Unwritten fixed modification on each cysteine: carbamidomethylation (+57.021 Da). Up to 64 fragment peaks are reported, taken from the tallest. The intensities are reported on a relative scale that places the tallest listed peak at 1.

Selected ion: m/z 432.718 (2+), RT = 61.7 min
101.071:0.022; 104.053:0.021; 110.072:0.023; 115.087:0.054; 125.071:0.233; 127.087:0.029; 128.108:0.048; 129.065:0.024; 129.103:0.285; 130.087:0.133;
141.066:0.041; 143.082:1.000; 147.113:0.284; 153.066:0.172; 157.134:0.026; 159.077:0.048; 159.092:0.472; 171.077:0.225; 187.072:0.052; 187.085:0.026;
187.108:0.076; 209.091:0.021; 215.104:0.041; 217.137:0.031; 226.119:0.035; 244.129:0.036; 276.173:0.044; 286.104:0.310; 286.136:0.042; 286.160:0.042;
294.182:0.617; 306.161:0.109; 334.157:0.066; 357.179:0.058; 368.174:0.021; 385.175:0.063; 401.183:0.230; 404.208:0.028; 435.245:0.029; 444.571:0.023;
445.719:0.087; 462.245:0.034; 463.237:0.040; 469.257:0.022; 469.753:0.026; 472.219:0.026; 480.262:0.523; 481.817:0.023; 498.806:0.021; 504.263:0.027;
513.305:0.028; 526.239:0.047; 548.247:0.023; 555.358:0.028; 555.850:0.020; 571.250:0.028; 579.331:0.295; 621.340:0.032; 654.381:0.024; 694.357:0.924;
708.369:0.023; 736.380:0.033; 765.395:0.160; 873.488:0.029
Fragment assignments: 147.113 -> y1 +K, 294.182 -> y2 +F, 480.262 -> y3 +W, 579.331 -> y4 +V, 694.357 -> y5 +D, 765.395 -> y6 +A, 171.077 -> b2 +(+42.01)-GA, 286.104 -> b3 +D, 385.175 -> b4 +V, 571.250 -> b5 +W, 129.103 -> y1-18, 130.087 -> y1-17, 276.173 -> y2-18, 463.237 -> y3-17, 153.066 -> b2-18, 143.082 -> a2, 357.179 -> a4, 159.077 -> int(AD-28), 187.072 -> int(AD), 187.108 -> int(DV-28), 215.104 -> int(DV), 306.161 -> int(WF-28), 334.157 -> int(WF), 401.183 -> int(DVW), 472.219 -> int(ADVW), 159.092 -> immonium W
Best hit: (+42.01)-GADVWFK [99%]
Formula: C42H57N9O11; Protein: Protein S100-A8 (S100A8, P05109); Taxon: Homo sapiens; Measured neutral mass: 863.421 Da; Residues whose order the peaks leave open: none

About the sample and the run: The specimen is from Homo sapiens. The protease here was trypsin. Fragmentation technique: HCD.